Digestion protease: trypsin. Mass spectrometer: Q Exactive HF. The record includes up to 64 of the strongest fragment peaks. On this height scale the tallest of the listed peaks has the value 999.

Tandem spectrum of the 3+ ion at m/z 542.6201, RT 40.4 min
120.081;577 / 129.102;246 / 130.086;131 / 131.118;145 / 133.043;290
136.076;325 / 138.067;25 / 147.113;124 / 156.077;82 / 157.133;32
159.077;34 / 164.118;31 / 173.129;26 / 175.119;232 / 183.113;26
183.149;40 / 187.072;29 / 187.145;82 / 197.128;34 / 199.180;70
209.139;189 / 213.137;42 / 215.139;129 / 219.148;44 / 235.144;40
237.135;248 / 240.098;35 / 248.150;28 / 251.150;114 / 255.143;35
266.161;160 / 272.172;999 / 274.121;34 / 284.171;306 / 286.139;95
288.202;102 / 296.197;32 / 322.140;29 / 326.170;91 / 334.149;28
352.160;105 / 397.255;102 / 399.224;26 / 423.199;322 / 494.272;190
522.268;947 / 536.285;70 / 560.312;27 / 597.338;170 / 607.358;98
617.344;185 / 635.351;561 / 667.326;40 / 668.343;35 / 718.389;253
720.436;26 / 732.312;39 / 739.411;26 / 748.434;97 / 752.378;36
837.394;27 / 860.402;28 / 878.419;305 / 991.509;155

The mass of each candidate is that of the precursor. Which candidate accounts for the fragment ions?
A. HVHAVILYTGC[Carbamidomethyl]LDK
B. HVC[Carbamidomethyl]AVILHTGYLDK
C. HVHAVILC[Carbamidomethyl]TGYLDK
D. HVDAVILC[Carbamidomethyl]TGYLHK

D, HVDAVILC[Carbamidomethyl]TGYLHK.

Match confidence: very high
Peak labels: 129.102 (y1-H2O+), 130.086 (y1-NH3+), 133.043 (Imm-C(cam)), 136.076 (Imm-Y), 147.113 (y1+), 159.077 (internal TG), 187.072 (internal DA), 209.139 (a2+), 237.135 (b2+), 251.150 (internal LH), 266.161 (y2-H2O+), 274.121 (internal LC[Carbamidomethyl]), 284.171 (y2+), 286.139 (internal VDA), 322.140 (internal TGY), 334.149 (b3-H2O+), 352.160 (b3+), 397.255 (y3+), 399.224 (internal DAVI), 423.199 (b4+), 494.272 (a5+), 522.268 (b5+), 607.358 (a6+), 617.344 (y5+), 635.351 (b6+), 718.389 (y6+), 720.436 (a7+), 748.434 (b7+), 860.402 (y7-H2O+), 878.419 (y7+), 991.509 (y8+)